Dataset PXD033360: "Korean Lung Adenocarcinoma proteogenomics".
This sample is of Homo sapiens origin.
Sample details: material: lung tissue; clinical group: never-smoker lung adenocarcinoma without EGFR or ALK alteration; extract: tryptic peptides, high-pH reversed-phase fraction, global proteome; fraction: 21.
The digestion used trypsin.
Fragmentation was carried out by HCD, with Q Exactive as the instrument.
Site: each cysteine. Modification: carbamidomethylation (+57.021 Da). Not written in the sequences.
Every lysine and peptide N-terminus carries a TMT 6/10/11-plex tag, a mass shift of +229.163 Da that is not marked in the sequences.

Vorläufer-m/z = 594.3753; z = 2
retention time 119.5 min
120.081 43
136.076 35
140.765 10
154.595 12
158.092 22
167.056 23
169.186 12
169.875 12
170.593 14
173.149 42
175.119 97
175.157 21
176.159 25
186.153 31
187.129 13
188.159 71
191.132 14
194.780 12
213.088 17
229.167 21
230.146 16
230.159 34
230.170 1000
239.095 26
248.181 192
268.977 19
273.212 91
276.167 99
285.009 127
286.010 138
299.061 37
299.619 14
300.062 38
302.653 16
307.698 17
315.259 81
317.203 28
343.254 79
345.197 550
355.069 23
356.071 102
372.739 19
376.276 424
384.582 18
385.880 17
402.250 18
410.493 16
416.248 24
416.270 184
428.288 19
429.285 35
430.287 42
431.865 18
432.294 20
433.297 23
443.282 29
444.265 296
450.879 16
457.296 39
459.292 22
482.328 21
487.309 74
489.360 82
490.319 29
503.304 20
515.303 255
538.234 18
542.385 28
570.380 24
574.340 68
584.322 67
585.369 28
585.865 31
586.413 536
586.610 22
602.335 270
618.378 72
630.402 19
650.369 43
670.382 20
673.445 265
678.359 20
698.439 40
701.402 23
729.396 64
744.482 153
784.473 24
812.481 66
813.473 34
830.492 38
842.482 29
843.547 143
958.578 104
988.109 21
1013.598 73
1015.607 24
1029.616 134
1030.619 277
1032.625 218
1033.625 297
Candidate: DVASPLK
Conf.: 99%
Modified residues: only the fixed ones | Molecular formula: C48[13C]8H96N10[15N]2O15 | Calculated mass: 1186.7327 Da | Precursor error: +2.8 ppm | Share of listed intensity explained: 53% | Bond coverage: 6 of 6 | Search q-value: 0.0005 | Neutral mass: 1186.736 Da
Assigned peaks:
230.17 → intact tag
317.20 → a(1)
345.20 → b(1)
376.28 → y(1)
416.27 → a(2)
444.27 → b(2)
487.31 → a(3)
489.36 → y(2)
515.30 → b(3)
574.34 → a(4)
584.32 → b(4)-H2O
585.37 → p-H2O++
585.87 → p-NH3++
586.41 → y(3)
602.34 → b(4)
673.45 → y(4)
744.48 → y(5)
843.55 → y(6)